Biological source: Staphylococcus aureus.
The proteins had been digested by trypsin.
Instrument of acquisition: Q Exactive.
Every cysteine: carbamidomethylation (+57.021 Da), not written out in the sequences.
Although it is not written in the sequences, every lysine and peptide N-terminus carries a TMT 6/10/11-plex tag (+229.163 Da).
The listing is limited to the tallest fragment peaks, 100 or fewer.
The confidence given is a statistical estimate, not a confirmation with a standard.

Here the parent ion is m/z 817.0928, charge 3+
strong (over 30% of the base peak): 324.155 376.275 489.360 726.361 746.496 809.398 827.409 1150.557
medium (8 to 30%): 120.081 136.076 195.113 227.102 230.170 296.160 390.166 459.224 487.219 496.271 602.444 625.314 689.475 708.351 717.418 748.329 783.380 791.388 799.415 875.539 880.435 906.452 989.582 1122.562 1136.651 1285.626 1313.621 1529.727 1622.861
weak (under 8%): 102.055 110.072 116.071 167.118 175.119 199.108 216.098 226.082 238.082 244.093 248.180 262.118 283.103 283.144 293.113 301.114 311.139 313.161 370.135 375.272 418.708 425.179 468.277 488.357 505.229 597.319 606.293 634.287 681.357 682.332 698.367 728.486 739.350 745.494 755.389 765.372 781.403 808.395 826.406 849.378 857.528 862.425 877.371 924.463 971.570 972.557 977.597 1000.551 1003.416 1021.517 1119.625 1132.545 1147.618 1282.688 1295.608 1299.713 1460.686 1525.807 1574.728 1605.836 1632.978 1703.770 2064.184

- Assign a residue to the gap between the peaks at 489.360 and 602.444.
  Taking the difference yields 113.084, in agreement with leucine or isoleucine (L/I), residue mass 113.084.

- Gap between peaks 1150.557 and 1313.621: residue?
  Spacing 163.064 -> tyrosine (Y), residue mass 163.063.

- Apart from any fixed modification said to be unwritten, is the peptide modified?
  None to report.

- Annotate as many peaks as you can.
  * 376.28 = y1 +K
* 489.36 = y2 +L
* 602.44 = y3 +L
* 689.48 = y4 +S
* 746.50 = y5 +G
* 875.54 = y6 +E
* 989.58 = y7 +N
* 1136.65 = y8 +F
* 1299.71 = y9 +Y
* 1525.81 = y11 +PE
* 1622.86 = y12 +P
* 496.27 = b2 +EH
* 625.31 = b3 +E
* 313.16 = b3++
* 726.36 = b4 +T
* 827.41 = b5 +T
* 924.46 = b6 +P
* 1021.52 = b7 +P
* 1150.56 = b8 +E
* 1313.62 = b9 +Y
* 1460.69 = b10 +F
* 1574.73 = b11 +N
* 1703.77 = b12 +E
* 728.49 = y5-H2O
* 857.53 = y6-H2O
* 971.57 = y7-H2O
* 972.56 = y7-NH3
* 1119.63 = y8-NH3
* 1282.69 = y9-NH3
* 1605.84 = y12-NH3
* 708.35 = b4-H2O
* 809.40 = b5-H2O
* 906.45 = b6-H2O
* 1132.55 = b8-H2O
* 1295.61 = b9-H2O
* 468.28 = a2
* 597.32 = a3
* 698.37 = a4
* 799.42 = a5
* 1122.56 = a8
* 1285.63 = a9
* 167.12 = internal-PP-CO
* 195.11 = internal-PP
* 199.11 = internal-TP
* 216.10 = internal-NE-CO
* 226.08 = internal-NE-H2O
* 227.10 = internal-PE
* 244.09 = internal-NE
* 262.12 = internal-FN
* 283.10 = internal-NEG-H2O
* 283.14 = internal-YF-CO
* 293.11 = internal-EY
* 296.16 = internal-TPP
* 301.11 = internal-NEG
* 311.14 = internal-YF
* 324.16 = internal-PPE
* 390.17 = internal-PEY
* 425.18 = internal-YFN
* 487.22 = internal-PPEY
* 634.29 = internal-PPEYF
* 748.33 = internal-PPEYFN
* 102.06 = immonium E
* 110.07 = immonium H
* 120.08 = immonium F
* 136.08 = immonium Y
* 230.17 = cleaved tag

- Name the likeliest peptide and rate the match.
  EHETTPPEYFNEGSLLK (confidence 0.99)

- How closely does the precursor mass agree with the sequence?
  -0.5 ppm, based on a calculated m/z of 817.0932.

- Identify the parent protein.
  DNA topoisomerase 3 (topB, Q99S17), residues 457 to 473.